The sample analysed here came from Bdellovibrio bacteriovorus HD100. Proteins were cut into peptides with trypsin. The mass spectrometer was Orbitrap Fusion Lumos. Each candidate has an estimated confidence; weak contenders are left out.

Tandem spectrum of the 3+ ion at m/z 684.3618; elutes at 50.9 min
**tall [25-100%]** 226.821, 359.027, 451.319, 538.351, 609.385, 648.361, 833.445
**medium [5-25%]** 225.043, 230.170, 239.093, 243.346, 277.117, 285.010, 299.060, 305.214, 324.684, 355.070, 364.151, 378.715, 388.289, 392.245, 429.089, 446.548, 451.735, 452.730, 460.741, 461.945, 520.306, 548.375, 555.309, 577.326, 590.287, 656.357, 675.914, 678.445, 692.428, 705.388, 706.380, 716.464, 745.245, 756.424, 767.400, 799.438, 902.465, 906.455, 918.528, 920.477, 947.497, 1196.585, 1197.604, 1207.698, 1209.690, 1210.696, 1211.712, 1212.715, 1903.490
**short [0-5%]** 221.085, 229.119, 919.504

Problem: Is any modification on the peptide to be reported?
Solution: Yes. Present: a TMTpro tag on the N-terminus, oxidation on M11 and a TMTpro tag on K14.

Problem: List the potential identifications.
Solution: [+304.2071]-SQGAGQSFEVM[+15.9949]ASK[+304.2071] (99%)

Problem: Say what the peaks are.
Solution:
- tag ion, 305.214
- internal SFE, 364.151
- y4++, 378.715
- b1+, 392.245
- y1+, 451.319
- b2+, 520.306
- y2+, 538.351
- b3+, 577.326
- y3+, 609.385
- b4+, 648.361
- y4-CH4SO+, 692.428
- b5+, 705.388
- y4+, 756.424
- b6+, 833.445
- b7-H2O+, 902.465
- b7+, 920.477
- b9+, 1196.585

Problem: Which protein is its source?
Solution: Asparagine--tRNA ligase (asnS, Q6MP15), residues 133 to 146.

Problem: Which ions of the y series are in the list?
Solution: y1, y2, y3 and y4.